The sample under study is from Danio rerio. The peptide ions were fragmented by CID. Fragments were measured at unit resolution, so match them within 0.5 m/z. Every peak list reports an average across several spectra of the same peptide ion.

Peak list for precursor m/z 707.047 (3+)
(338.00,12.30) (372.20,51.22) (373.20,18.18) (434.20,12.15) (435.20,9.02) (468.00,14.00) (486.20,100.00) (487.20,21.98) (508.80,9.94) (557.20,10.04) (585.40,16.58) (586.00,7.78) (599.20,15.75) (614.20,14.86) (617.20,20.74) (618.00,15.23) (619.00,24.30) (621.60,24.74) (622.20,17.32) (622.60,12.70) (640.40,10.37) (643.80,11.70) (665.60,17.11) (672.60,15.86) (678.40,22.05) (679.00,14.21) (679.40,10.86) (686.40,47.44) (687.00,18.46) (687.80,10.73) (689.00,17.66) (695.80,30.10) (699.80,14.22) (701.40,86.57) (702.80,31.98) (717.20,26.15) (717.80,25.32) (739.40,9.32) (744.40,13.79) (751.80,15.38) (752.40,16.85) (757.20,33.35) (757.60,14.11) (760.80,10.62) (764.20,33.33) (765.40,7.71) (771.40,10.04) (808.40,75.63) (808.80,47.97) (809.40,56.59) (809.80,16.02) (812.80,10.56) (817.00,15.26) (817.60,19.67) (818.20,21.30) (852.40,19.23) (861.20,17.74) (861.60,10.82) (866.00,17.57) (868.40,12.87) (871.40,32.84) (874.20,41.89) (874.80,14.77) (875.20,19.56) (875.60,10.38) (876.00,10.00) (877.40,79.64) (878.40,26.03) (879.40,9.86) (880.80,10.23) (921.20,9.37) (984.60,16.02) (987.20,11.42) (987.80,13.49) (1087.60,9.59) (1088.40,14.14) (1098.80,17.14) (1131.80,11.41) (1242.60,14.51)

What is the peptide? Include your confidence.
M[Oxidation]LENIFLPLFQATVNPQK [0.99]

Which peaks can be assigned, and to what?
486.20 -> y4, 877.40 -> b7, 808.40 -> y14++, 372.20 -> y3, 686.40 -> y6, 874.20 -> b15++, 757.20 -> y7, 764.20 -> b6, 878.40 -> b7 13C, 678.40 -> y12++, 487.20 -> y4 13C, 617.20 -> b5, 817.60 -> b14++, 373.20 -> y3 13C, 752.40 -> y13++, 585.40 -> y5, 599.20 -> b5-H2O, 1242.60 -> y11, 868.40 -> y8-NH3, 987.20 -> b17++, 1087.60 -> b9, 739.40 -> y7-H2O

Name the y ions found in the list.
y3, y4, y5, y6, y7, y11, y12, y13 and y14.

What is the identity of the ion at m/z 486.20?
mz=486.20; ion=y4; description=the last 4 residues (NPQK), charge 1+